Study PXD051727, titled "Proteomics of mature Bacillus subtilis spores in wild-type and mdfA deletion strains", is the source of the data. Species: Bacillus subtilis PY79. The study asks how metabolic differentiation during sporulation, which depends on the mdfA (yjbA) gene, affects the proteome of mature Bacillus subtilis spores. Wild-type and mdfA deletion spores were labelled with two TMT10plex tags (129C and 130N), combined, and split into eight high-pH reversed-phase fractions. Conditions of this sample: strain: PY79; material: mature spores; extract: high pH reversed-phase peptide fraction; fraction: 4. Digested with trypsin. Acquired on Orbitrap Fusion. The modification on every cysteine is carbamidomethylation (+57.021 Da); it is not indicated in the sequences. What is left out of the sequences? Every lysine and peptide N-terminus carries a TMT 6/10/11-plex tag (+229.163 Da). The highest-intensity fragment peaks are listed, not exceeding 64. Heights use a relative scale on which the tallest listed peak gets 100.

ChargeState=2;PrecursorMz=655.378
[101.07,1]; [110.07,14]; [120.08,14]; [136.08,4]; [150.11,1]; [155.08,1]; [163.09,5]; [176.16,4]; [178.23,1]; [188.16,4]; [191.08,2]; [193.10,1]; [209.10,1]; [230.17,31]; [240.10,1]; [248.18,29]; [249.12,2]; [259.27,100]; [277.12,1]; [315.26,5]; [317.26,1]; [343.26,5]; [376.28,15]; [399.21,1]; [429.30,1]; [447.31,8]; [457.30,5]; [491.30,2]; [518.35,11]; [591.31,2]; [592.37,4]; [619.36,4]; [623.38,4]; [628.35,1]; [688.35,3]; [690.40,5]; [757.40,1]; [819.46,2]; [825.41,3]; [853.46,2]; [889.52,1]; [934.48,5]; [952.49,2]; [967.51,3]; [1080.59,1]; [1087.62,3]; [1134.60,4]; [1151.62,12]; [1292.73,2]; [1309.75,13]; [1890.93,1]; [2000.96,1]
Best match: LNYAQDK
Match confidence: 0.99
Explained intensity: 30%
Bonds covered: 6 of 6
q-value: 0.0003
Taxon: Bacillus subtilis
Neutral mass: 1308.741 Da
Marked peaks:
376.28	y1
491.30	y2
619.36	y3
690.40	y4
853.46	y5
967.51	y6
343.26	b1
457.30	b2
819.46	b5
934.48	b6
315.26	a1
429.30	a2
592.37	a3
1309.75	parent
101.07	immonium Q
136.08	immonium Y
230.17	cleaved tag